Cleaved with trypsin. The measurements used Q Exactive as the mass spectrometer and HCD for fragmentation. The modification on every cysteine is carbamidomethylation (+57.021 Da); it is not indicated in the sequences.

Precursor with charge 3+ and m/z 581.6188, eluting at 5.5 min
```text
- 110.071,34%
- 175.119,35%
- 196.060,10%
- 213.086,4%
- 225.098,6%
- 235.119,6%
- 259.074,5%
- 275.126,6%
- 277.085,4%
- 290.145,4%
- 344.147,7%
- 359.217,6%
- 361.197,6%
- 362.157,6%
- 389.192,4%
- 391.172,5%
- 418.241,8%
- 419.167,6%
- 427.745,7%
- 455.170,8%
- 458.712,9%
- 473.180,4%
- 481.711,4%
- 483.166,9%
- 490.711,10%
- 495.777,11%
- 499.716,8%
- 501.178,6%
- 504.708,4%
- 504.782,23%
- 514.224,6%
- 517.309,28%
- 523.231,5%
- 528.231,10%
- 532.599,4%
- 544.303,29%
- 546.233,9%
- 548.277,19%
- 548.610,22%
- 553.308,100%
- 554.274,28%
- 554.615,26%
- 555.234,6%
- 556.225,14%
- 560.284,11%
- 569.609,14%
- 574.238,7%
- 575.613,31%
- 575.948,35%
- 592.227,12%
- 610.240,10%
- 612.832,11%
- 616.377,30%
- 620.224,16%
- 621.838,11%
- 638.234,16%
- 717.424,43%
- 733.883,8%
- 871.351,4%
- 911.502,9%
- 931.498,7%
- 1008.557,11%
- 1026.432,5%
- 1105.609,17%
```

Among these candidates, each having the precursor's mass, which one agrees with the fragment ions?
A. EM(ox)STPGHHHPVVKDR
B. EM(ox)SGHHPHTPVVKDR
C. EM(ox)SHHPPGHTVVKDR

The peptide is EM(ox)SHHPPGHTVVKDR (C). b and y ions with a match: 7 for A, 7 for B and 18 for C.

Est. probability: 0.99
Fragment annotation: 110.07 (immonium H), 175.12 (y1), 213.09 (b2-CH4SO), 225.10 (SH internal), 235.12 (HP internal), 259.07 (b2-H2O), 275.13 (HH internal), 277.09 (b2), 290.15 (y2), 344.15 (SHH-H2O internal), 359.22 (y6^2+), 362.16 (SHH internal), 389.19 (HPPG internal), 418.24 (y3), 427.75 (y7^2+), 473.18 (a4), 483.17 (b4-H2O), 495.78 (y9-H2O^2+), 501.18 (b4), 504.71 (b9-H2O^2+), 504.78 (y9^2+), 517.31 (y4), 544.30 (y10-H2O^2+), 553.31 (y10^2+), 555.23 (b10-H2O^2+), 560.28 (precursor-CH4SO^3+), 574.24 (b5-CH4SO), 575.61 (precursor-H2O^3+), 575.95 (precursor-NH3^3+), 610.24 (a5), 612.83 (y11-H2O^2+), 616.38 (y5), 620.22 (b5-H2O), 621.84 (y11^2+), 638.23 (b5), 717.42 (y6), 733.88 (y13^2+), 871.35 (b8-H2O), 911.50 (y8), 1008.56 (y9), 1105.61 (y10)